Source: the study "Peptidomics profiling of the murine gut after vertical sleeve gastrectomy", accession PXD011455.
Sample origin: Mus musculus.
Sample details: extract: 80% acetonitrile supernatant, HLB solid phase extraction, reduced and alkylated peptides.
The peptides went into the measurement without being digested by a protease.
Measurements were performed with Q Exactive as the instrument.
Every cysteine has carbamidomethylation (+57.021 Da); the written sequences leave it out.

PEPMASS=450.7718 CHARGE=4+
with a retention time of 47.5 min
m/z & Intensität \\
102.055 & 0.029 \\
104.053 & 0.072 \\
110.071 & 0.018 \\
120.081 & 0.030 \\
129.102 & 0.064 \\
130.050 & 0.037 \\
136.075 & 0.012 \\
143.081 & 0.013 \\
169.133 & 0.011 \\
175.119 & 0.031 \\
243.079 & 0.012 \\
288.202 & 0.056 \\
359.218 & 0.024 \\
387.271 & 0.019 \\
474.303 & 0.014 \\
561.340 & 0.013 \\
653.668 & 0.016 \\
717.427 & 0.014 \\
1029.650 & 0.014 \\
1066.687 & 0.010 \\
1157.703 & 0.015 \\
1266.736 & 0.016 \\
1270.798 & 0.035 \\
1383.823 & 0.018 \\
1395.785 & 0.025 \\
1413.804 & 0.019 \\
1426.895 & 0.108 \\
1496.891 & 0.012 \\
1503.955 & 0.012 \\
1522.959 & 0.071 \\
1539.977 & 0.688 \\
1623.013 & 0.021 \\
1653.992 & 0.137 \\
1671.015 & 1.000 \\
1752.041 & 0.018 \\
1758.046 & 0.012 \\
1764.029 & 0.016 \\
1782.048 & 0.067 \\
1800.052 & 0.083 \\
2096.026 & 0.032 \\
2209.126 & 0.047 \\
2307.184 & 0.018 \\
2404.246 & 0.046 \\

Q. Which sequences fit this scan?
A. (+42.01)-SMLRLQKRLASSVLR, probability 0.99

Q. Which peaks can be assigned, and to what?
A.
1671.02  y14
1539.98  y13
1653.99  y14-NH3
1426.90  y12
1800.05  precursor
104.05  immonium M
1522.96  y13-NH3
288.20  y2
130.05  b1
1270.80  y11
175.12  y1
102.06  a1
1395.79  b12-H2O
387.27  y3
1413.80  b12
1157.70  y10
474.30  y4
1029.65  y9
561.34  y5
243.08  b2-H2O

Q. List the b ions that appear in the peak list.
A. b1 and b12.

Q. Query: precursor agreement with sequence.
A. The m/z should be 450.7714 in theory, so the error is +1.0 ppm.

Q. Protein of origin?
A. Large ribosomal subunit protein eL19 (Rpl19, P84099), residues 2 to 16.

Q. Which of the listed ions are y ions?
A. y1, y2, y3, y4, y5, y9, y10, y11, y12, y13 and y14.